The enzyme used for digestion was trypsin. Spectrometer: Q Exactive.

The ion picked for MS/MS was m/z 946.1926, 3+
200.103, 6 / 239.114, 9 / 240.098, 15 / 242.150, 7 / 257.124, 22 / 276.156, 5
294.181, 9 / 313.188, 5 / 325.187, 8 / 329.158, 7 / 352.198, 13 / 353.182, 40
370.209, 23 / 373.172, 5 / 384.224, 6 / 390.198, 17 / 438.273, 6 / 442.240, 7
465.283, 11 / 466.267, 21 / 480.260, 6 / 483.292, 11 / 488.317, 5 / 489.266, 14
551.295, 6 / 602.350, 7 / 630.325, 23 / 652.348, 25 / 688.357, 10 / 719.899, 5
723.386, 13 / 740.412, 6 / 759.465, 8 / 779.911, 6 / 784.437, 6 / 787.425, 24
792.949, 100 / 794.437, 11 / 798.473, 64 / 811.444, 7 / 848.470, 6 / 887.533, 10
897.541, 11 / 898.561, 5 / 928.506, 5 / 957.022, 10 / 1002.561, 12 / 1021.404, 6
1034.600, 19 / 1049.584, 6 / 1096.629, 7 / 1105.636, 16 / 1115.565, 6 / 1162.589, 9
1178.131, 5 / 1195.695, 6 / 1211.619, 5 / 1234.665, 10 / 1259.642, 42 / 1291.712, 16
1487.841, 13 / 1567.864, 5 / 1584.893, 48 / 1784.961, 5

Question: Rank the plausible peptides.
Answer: QQLLWAALGAAEPPVWAHVPVIVNEK - 99%

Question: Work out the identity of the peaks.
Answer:
- int(GAA), 200.103
- b2-H2O, 239.114
- b2-NH3, 240.098
- int(QL), 242.150
- b2, 257.124
- y2, 276.156
- int(PPV), 294.181
- int(AALG), 313.188
- int(WAA), 329.158
- b3-H2O, 352.198
- b3-NH3, 353.182
- b3, 370.209
- y3-NH3, 373.172
- y3, 390.198
- b4-H2O, 465.283
- b4-NH3, 466.267
- int(PPVW), 480.260
- b4, 483.292
- y4, 489.266
- int(PPVWA), 551.295
- y5, 602.350
- b5-NH3, 652.348
- int(PPVWAH), 688.357
- b6-NH3, 723.386
- b6, 740.412
- y14-NH3²⁺, 784.437
- y14²⁺, 792.949
- y7, 798.473
- b7, 811.444
- y15-H2O²⁺, 848.470
- y8, 897.541
- y17²⁺, 928.506
- y18²⁺, 957.022
- y9, 1034.600
- y10, 1105.636
- b12-H2O, 1234.665
- y11, 1291.712
- y13, 1487.841
- y14-NH3, 1567.864
- y14, 1584.893
- y16, 1784.961
Probably co-isolated: MISEPLC(+57.02)LFDC(+57.02)DVPC(+57.02)DGATAVIISR [z=3] - y4 488.317, y9 887.533, y10 1002.561, y11 1162.589, y12 1259.642